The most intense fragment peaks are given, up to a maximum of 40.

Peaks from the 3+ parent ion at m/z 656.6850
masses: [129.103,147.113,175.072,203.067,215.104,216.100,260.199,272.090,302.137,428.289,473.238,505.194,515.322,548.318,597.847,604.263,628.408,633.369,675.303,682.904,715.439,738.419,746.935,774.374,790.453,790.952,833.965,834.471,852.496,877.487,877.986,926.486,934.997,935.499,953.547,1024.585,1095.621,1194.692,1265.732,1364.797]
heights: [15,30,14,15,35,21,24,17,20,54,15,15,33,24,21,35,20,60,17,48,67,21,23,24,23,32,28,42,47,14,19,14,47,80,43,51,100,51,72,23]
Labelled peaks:
mz,ion
147.113,y1 +K
260.199,y2 +L
428.289,y4 +PA
515.322,y5 +S
628.408,y6 +L
715.439,y7 +S
852.496,y8 +H
953.547,y9 +T
1024.585,y10 +A
1095.621,y11 +A
548.318,y11^2
1194.692,y12 +V
597.847,y12^2
1265.732,y13 +A
633.369,y13^2
1364.797,y14 +V
682.904,y14^2
746.935,y15^2 +Q
790.453,y16^2 +S
833.965,y17^2 +S
877.487,y18^2 +S
934.997,y19^2 +N[Deamidated]
215.104,b2 +VN[Deamidated]
302.137,b3 +S
604.263,b6 +SSQ
774.374,b8 +VA
129.103,y1-H2O
738.419,y15-NH3^2
926.486,y19-NH3^2
175.072,internal-SS
203.067,internal-N[Deamidated]S
216.100,internal-SQ
790.952,y16^2 13C
834.471,y17^2 13C
877.986,y18^2 13C
935.499,y19^2 13C
Likeliest peptide: VN[Deamidated]SSSQVAVAATHSLSPALK
How sure: secure
PTMs: deamidation on N2 | Molecular formula: C84H142N24O30 | Calculated mass: 1967.0324 Da | Precursor error: +0.4 ppm | Backbone bonds with an ion: 18 of 19

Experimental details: Sample source (organism): Caenorhabditis elegans. Conditions of this sample: material: whole body; genotype: wild type; treatment: Pseudomonas lurida MYb11; time: 12 h post L4 (young adult); medium: peptone-free medium plates. Digestion: trypsin. Mass spectrometer Orbitrap Fusion Lumos, fragmentation HCD.